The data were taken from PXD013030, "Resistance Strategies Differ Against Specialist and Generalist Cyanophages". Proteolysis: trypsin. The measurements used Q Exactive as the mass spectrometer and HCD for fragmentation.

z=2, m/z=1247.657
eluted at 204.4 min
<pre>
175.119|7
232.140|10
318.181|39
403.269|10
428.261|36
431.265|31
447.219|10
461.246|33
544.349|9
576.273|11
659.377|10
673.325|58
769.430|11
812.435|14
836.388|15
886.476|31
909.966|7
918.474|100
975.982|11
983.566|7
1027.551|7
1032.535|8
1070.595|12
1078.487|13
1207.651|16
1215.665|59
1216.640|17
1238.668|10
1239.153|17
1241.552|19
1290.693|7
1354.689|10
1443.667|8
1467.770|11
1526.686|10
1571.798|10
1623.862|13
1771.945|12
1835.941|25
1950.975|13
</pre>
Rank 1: GLFIIDPDGVIM[+15.9949]HSTINNLPVGR (prob. 99%)
Theoretical neutral mass: 2493.3050 Da
Intensity explained: 72%
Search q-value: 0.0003
Stretches of unproven order: G1-F3, P7-D8, G9-V10, T15-I16, N17-L19, P20-V21
Peak annotations:
<pre>
175.119|7 (y1)
232.140|10 (y2)
318.181|39 (b3)
403.269|10 (a4)
428.261|36 (y4)
431.265|31 (b4)
447.219|10 (?)
461.246|33 (?)
544.349|9 (b5)
576.273|11 (?)
659.377|10 (b6)
673.325|58 (?)
769.430|11 (y7)
812.435|14 (y15++)
836.388|15 (?)
886.476|31 (y17-CH4SO++)
909.966|7 (y17-NH3++)
918.474|100 (y17++)
975.982|11 (y18++)
983.566|7 (y9)
1027.551|7 (b10)
1032.535|8 (y19++)
1070.595|12 (y10)
1078.487|13 (?)
1207.651|16 (y11)
1215.665|59 (prec-CH4SO++)
1216.640|17 (?)
1238.668|10 (?)
1239.153|17 (prec-NH3++)
1241.552|19 (?)
1290.693|7 (y12-CH4SO)
1354.689|10 (y12)
1443.667|8 (?)
1467.770|11 (y13)
1526.686|10 (?)
1571.798|10 (?)
1623.862|13 (y15)
1771.945|12 (y17-CH4SO)
1835.941|25 (y17)
1950.975|13 (y18)
</pre>